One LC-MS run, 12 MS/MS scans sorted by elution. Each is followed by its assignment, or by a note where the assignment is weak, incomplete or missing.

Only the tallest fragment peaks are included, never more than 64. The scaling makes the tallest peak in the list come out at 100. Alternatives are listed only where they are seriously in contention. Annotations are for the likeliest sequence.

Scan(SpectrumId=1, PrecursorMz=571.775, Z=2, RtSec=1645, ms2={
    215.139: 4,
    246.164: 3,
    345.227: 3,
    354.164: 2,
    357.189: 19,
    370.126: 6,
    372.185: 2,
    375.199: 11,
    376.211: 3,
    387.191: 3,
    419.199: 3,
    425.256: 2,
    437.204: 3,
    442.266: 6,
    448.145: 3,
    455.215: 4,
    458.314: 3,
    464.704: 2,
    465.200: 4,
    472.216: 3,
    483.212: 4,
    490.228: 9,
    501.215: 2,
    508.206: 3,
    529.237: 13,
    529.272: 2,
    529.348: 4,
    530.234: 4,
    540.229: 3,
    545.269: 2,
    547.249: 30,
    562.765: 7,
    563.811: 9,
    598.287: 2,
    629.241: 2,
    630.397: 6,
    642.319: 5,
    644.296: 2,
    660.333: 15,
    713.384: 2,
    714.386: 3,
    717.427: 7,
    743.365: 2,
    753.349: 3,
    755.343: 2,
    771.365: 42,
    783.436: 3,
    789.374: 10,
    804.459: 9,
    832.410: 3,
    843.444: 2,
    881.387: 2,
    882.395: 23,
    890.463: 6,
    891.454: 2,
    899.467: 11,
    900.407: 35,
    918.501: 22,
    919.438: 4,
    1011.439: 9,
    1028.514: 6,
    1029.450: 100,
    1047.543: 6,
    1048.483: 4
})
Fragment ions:
ion	m/z
a2	215.14
b3-H2O	354.16
y3-H2O	357.19
internal EEE[Dehydrated]	370.13
y3	375.20
a4	455.22
b4-H2O	465.20
y4-H2O	472.22
b4	483.21
y4	490.23
y5-H2O	529.24
y5	547.25
precursor-H2O++	562.77
y6-H2O	642.32
y6	660.33
y7-H2O	753.35
y7	771.37
y8-H2O	882.40
y8	900.41
y9-H2O	1011.44
y9	1029.45
Sequence: IEEE[Dehydrated]LGDEAR
Reliability: probable
Molecular formula: C47H75N13O20
Bond coverage: 7 of 9
Observed mass: 1141.535 Da

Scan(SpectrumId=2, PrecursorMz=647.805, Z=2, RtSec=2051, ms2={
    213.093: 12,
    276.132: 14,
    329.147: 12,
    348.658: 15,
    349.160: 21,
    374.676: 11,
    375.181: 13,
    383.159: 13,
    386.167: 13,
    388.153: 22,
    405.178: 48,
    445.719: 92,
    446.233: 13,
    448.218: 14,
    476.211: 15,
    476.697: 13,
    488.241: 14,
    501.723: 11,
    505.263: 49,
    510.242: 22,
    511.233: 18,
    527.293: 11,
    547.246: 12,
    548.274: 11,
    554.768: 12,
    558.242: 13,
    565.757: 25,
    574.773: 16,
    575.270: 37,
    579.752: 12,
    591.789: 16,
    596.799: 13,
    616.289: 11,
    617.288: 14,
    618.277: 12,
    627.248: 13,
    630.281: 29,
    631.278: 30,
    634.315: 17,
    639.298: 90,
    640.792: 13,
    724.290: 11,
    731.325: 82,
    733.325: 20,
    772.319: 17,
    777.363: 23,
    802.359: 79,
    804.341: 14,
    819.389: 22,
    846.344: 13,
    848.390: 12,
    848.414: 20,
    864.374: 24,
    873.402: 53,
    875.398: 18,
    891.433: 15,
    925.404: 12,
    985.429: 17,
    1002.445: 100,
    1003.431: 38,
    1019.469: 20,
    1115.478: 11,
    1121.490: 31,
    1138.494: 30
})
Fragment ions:
ion	m/z
b2	276.13
internal QEA	329.15
y5++	374.68
internal EAAN	386.17
b3-NH3	388.15
b3	405.18
y7++	445.72
a4	448.22
b4	476.21
y3-NH3	488.24
y8-NH3++	501.72
y3	505.26
y8++	510.24
b5	547.25
y9-NH3++	565.76
y4-H2O	616.29
y4-NH3	617.29
y4	634.32
precursor-NH3++	639.30
y5-NH3	731.33
b7-H2O	772.32
y6-NH3	802.36
y6	819.39
y7-NH3	873.40
y8-NH3	1002.45
y8	1019.47
Sequence: FQEAANEC[Propionamide]RR
Reliability: confident
Molecular formula: C52H83N19O18S
Bond coverage: 6 of 9
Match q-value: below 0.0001
Observed mass: 1293.595 Da

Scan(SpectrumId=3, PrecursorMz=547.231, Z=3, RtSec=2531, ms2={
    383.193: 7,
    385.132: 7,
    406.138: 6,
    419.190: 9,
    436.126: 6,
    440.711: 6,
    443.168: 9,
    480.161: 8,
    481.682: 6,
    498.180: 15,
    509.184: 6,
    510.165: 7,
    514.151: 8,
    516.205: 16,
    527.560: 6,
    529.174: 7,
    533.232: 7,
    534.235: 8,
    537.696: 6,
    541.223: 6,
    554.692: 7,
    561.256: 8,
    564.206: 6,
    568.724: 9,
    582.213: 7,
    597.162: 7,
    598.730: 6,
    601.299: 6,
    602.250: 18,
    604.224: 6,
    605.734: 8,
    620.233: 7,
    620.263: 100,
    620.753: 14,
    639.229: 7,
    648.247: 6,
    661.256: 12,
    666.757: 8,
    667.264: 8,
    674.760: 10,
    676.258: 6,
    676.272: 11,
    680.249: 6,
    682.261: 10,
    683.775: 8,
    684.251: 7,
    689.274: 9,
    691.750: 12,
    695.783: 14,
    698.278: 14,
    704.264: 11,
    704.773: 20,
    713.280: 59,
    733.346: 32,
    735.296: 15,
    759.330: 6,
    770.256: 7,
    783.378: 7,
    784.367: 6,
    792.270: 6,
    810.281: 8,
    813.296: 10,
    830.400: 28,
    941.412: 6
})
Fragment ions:
ion	m/z
b4-H2O	383.19
y3	419.19
y4-NH3	516.21
y4	533.23
precursor-H2O+++	541.22
y9-H2O++	554.69
y5-H2O	602.25
y10++	620.23
y5	620.26
y11-NH3++	676.26
y6	733.35
y12++	735.30
b7-H2O	792.27
b7	810.28
y7	830.40
Sequence: AVTELNEPLSNEDR with an iron(III) ion in place of three protons (+52.911 Da) (unlocalised)
Reliability: probable
Observed mass: 1638.671 Da

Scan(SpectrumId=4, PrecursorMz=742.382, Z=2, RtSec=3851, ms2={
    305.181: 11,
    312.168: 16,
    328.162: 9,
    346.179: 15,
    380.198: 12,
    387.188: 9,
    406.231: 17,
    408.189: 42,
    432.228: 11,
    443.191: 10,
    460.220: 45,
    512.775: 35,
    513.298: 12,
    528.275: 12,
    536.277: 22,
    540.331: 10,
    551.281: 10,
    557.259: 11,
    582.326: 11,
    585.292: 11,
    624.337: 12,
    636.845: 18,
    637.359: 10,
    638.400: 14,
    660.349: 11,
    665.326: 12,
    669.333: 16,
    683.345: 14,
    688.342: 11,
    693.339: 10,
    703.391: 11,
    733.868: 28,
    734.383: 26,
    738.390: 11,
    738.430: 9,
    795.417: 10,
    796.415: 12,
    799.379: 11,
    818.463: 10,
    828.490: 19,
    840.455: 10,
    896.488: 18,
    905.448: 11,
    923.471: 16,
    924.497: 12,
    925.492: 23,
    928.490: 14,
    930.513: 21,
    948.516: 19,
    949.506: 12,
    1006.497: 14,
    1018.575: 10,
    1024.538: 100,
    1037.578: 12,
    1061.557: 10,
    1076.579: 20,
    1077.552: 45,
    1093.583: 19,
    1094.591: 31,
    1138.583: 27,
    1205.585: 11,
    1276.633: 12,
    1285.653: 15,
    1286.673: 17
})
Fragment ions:
ion	m/z
b3-H2O	328.16
b3	346.18
a4	432.23
b4-NH3	443.19
b4	460.22
y10++	512.78
internal PSSDVA	557.26
y6	638.40
b13++	669.33
precursor-NH3++	733.87
y8	840.46
y10	1024.54
y11	1138.58
y12	1285.65
Sequence: PTFNPSSDVAALHK
Reliability: probable
Molecular formula: C66H102N18O21
Bond coverage: 6 of 13
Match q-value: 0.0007
Observed mass: 1482.749 Da

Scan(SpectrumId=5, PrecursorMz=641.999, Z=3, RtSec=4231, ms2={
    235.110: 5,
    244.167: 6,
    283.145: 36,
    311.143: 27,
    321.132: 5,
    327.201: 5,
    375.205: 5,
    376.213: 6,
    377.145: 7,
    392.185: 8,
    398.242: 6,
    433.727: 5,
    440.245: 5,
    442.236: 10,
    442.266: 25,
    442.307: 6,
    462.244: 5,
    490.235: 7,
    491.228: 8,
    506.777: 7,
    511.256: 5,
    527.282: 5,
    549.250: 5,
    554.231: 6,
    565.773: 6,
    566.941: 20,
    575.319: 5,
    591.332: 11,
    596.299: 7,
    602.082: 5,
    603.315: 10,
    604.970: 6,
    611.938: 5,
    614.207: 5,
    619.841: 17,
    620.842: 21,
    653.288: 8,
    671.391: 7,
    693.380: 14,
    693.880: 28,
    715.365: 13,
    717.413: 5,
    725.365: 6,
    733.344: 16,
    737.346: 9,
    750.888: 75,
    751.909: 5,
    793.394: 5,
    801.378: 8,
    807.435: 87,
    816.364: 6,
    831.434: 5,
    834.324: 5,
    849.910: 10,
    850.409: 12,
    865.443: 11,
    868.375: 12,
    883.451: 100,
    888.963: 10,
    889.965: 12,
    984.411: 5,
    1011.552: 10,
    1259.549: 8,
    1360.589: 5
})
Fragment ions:
ion	m/z
y2	244.17
a2	283.15
b2	311.14
y3-H2O	327.20
internal FGGL	375.21
internal DFGG	377.15
internal YID	392.19
y9++	442.24
y4	442.27
y12++	591.33
y13++	619.84
y14++	693.38
y7	715.37
b14-NH3++	733.34
y15++	750.89
y16++	807.44
y9-H2O	865.44
y9	883.45
y17++	888.96
y10	1011.55
Sequence: FYIDFGGLKPAGSEPTPK
Reliability: confident
Molecular formula: C91H134N20O26
Bond coverage: 11 of 17
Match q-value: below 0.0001
Observed mass: 1922.975 Da

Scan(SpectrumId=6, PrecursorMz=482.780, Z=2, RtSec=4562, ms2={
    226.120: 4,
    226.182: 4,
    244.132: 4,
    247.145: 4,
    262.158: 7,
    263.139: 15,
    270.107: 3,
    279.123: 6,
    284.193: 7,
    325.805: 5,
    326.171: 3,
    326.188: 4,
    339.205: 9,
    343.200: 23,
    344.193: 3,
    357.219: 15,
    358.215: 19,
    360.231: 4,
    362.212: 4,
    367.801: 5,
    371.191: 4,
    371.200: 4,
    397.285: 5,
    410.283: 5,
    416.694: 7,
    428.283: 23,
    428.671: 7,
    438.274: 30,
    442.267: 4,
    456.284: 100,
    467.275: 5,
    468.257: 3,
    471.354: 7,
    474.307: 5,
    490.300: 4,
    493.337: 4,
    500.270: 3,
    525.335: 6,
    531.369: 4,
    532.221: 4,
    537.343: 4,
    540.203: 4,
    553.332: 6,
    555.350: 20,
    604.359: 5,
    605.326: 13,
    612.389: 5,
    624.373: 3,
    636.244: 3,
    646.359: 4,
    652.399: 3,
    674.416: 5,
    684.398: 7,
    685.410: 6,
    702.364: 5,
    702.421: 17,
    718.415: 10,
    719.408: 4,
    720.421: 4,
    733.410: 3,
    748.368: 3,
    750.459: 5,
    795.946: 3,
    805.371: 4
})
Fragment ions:
ion	m/z
b2	247.15
y2	263.14
b6-NH3++	343.20
b3	360.23
y3	362.21
y4	490.30
y5	605.33
b6-H2O	684.40
b6	702.42
y6	718.42
Sequence: FVLDKVPF
Reliability: confident
Molecular formula: C49H73N9O11
Bond coverage: 5 of 7
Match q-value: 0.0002
Observed mass: 963.545 Da

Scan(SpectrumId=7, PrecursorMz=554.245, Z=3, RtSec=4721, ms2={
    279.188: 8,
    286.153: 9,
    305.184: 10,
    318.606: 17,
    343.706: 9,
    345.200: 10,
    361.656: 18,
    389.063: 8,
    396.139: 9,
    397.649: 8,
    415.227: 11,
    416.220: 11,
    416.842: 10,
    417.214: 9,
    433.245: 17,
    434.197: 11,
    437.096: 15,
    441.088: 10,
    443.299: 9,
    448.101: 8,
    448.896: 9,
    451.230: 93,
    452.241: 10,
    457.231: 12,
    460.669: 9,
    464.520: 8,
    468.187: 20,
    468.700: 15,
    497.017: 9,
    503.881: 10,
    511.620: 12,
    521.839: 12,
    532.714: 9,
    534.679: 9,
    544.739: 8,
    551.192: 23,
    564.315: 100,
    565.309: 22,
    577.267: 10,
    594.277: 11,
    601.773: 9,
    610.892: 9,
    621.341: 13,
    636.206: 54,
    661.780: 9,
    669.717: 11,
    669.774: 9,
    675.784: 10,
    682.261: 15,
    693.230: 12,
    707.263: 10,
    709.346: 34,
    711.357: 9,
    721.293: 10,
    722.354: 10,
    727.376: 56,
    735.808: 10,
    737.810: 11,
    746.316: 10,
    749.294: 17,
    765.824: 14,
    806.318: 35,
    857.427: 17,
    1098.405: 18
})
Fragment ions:
ion	m/z
y2-H2O	286.15
y3-NH3	434.20
y3	451.23
y7++	457.23
y4	564.32
y5	727.38
Sequence: LGGPEAGLGEYLFER, carrying an iron(III) ion in place of three protons (+52.911 Da) at an undetermined site
Reliability: possible
Observed mass: 1659.713 Da

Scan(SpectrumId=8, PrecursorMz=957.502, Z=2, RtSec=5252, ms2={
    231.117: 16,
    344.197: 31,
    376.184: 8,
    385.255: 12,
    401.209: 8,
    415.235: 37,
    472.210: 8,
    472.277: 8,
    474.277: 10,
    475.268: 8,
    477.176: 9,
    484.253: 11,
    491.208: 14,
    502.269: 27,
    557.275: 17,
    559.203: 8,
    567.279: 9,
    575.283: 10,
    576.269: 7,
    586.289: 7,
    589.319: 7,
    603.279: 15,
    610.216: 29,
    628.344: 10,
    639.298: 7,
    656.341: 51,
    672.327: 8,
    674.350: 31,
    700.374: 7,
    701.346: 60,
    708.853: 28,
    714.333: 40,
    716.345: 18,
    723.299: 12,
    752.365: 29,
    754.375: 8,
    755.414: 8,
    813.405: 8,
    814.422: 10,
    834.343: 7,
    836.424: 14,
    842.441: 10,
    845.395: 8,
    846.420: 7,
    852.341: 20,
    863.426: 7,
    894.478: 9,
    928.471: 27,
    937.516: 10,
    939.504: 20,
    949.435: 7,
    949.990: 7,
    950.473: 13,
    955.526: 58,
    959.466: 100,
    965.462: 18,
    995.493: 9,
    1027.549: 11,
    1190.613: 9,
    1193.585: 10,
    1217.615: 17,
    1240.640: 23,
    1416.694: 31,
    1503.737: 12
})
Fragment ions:
ion	m/z
y5	589.32
b6-H2O	656.34
b6	674.35
b7-NH3	754.38
b8	842.44
y8-NH3	845.40
b9-H2O	937.52
b9	955.53
y9	959.47
y12	1240.64
Sequence: VSLPNYPAIPSDATLEVQ
Reliability: possible
Observed mass: 1912.989 Da

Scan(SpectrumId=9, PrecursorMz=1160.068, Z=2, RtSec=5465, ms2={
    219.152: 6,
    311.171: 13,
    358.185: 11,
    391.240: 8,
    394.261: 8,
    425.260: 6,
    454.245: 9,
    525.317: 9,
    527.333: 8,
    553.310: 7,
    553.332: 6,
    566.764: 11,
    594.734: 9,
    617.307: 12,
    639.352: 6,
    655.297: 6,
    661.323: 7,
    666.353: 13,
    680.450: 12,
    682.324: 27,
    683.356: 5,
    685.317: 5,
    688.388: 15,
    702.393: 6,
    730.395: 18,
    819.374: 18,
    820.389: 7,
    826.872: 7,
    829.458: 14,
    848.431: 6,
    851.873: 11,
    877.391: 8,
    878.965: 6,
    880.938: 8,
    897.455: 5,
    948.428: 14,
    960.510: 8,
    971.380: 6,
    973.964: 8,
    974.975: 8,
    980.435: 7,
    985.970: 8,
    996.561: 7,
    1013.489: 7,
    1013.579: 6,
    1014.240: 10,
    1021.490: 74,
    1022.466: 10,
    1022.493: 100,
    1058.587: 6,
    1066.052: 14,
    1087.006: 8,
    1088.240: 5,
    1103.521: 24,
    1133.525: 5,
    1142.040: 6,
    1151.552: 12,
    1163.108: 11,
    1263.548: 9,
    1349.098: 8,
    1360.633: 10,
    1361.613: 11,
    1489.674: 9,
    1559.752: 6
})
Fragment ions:
ion	m/z
internal PWGI	454.25
internal PWGIV	553.31
y9++	566.76
b5	617.31
y5	682.32
a6	702.39
b6	730.40
y6	819.37
b7	829.46
y17++	1021.49
y11	1360.63
y12	1489.67
Sequence: LYPWGIVEVENQAHC[Propionamide]DFVK as its M+1 isotope
Reliability: probable
Molecular formula: C107H156N26O30S
Bond coverage: 8 of 18
Observed mass: 2318.121 Da (M+1 peak)

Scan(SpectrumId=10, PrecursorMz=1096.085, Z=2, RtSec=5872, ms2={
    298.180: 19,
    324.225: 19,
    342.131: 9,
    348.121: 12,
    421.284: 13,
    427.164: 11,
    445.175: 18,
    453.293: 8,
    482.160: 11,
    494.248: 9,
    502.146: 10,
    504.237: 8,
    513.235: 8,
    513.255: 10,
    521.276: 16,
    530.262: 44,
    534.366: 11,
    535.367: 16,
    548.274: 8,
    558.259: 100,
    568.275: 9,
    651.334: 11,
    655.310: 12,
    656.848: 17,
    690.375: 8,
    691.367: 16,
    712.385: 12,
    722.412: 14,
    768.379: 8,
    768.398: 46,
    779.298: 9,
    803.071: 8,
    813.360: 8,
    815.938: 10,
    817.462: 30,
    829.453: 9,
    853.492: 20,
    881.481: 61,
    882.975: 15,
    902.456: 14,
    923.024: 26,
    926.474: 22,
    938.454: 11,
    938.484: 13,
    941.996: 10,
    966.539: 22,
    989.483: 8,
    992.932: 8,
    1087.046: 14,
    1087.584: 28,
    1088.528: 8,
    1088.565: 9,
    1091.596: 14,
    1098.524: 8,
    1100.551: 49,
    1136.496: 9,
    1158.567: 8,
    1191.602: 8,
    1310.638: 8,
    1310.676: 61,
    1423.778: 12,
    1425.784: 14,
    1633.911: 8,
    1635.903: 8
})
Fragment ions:
ion	m/z
b3	348.12
internal PIPI	421.28
b4-H2O	427.16
b4	445.18
a5	530.26
internal PIPIL	534.37
b5	558.26
b6	655.31
y6	690.38
y13++	712.39
b7	768.40
y15++	817.46
b8	881.48
y8	902.46
precursor-NH3++	1087.58
b10	1091.60
y10	1100.55
y12	1310.68
y13	1423.78
y15	1633.91
Sequence: MESPIPILPLPTPDAETEKL
Reliability: probable
Molecular formula: C99H163N21O32S
Bond coverage: 9 of 19
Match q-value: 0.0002
Observed mass: 2190.155 Da

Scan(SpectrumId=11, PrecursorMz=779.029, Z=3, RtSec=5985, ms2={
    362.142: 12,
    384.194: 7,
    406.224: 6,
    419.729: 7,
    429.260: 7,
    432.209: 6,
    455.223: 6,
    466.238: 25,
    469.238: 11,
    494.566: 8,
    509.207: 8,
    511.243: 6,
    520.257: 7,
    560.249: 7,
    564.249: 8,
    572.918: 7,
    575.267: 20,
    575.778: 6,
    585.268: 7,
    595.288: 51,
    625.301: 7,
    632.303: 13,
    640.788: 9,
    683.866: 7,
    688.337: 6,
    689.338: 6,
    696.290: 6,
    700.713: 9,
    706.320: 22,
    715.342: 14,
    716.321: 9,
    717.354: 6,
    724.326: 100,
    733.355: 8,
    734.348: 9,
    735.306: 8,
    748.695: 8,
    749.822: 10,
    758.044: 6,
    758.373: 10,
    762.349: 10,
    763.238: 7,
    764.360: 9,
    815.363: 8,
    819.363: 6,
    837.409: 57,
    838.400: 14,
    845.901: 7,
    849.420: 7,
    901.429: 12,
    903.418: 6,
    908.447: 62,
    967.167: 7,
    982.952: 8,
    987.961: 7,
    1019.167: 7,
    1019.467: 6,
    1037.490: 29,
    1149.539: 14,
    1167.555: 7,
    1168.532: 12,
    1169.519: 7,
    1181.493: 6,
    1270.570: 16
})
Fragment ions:
ion	m/z
y3	466.24
b5	469.24
internal FTME	509.21
y4	595.29
b6	632.30
y5-H2O	706.32
b7-H2O	715.34
b7-NH3	716.32
y5	724.33
b7	733.36
y6	837.41
b8-H2O	901.43
y7	908.45
y8-H2O	1019.47
y8	1037.49
b10-H2O	1149.54
b10	1167.56
y9	1168.53
Sequence: VASNPYTWFTMEALEETW[Trp->Kynurenin]R
Reliability: probable
Molecular formula: C106H151N25O33S
Bond coverage: 10 of 18
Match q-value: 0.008
Observed mass: 2334.065 Da

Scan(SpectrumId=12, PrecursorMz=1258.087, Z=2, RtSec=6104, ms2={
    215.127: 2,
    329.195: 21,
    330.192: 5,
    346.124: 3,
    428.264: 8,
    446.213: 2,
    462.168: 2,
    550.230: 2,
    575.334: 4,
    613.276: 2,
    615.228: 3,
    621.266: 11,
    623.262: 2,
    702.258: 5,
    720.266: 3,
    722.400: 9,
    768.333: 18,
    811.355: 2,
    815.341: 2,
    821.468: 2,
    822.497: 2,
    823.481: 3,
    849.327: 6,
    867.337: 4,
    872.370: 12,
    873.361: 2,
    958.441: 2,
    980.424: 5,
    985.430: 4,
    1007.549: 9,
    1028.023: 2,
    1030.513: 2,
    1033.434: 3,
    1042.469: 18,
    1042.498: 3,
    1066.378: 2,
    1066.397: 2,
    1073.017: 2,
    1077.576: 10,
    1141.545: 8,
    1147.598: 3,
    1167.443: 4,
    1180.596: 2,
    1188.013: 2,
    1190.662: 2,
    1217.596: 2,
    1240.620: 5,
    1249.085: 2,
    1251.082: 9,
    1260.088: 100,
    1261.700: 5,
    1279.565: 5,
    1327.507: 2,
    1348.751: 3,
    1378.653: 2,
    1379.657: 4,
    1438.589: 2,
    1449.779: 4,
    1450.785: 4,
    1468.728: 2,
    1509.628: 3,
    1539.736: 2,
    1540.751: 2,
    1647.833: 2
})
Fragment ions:
ion	m/z
y3	329.20
y4	428.26
b4	550.23
y5	575.33
b5	621.27
y6	722.40
b6	768.33
y7	821.47
b8	1066.40
y10	1077.58
b9	1167.44
y11	1190.66
precursor-H2O++	1249.09
y12	1261.70
y13	1348.75
b12	1438.59
y14	1449.78
y14 M+1	1450.79
b13	1509.63
Sequence: DRYDAFC[Trioxidation]FTSALAGQVFFVPGR
Reliability: probable
Molecular formula: C114H163N29O34S
Bond coverage: 14 of 21
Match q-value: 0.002
Observed mass: 2514.159 Da

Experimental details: Source species: Homo sapiens. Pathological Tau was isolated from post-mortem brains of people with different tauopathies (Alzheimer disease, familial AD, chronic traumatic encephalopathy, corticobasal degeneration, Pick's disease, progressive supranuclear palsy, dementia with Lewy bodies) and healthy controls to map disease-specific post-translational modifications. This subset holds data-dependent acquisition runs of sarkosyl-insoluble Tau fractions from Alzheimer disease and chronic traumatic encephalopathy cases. Recorded for this sample: material: cerebral cortex; clinical group: Alzheimer disease; extract: sarkosyl-insoluble fraction. The peptides result from digestion with trypsin. Which instrument? timsTOF Pro.